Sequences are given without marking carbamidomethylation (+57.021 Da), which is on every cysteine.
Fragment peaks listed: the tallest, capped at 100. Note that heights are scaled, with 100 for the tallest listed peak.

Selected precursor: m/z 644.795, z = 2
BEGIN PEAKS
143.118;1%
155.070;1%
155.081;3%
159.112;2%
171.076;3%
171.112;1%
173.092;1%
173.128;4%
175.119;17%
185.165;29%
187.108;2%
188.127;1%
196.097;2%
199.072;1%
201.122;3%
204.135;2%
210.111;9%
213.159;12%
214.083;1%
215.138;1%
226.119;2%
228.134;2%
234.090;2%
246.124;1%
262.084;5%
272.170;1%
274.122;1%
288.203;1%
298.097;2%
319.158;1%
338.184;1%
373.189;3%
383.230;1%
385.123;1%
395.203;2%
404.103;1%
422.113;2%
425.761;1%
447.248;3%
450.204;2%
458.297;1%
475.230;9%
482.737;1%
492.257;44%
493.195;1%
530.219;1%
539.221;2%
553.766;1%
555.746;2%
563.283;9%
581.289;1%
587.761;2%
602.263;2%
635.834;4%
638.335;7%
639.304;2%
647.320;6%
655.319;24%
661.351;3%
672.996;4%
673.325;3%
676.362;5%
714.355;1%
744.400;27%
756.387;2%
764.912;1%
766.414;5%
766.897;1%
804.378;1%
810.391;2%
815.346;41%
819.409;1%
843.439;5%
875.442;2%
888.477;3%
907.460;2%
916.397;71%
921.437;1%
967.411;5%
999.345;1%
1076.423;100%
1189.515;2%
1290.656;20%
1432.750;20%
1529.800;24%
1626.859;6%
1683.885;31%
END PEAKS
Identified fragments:
175.12  y1
338.18  y2
395.20  y3
492.26  y4
655.32  y5
815.35  y6
916.40  y7
1076.42  y8
1189.52  y9
213.16  b2
373.19  b3
475.23  y4-NH3
185.17  a2
155.08  internal PG
234.09  internal CT-CO
262.08  internal CT
274.12  internal LC
404.10  internal CTC-H2O
422.11  internal CTC
Candidate: VLCTCYPGYR (near certain)
Theoretical neutral mass: 1287.5740 Da
Bonds covered: 9 of 9
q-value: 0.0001
Species: Homo sapiens
Residues the ladder does not order: none

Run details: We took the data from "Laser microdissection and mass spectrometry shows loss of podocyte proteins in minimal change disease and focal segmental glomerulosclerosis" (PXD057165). The specimen is from Homo sapiens. Peptides were produced with trypsin as the protease. Measured on Q Exactive.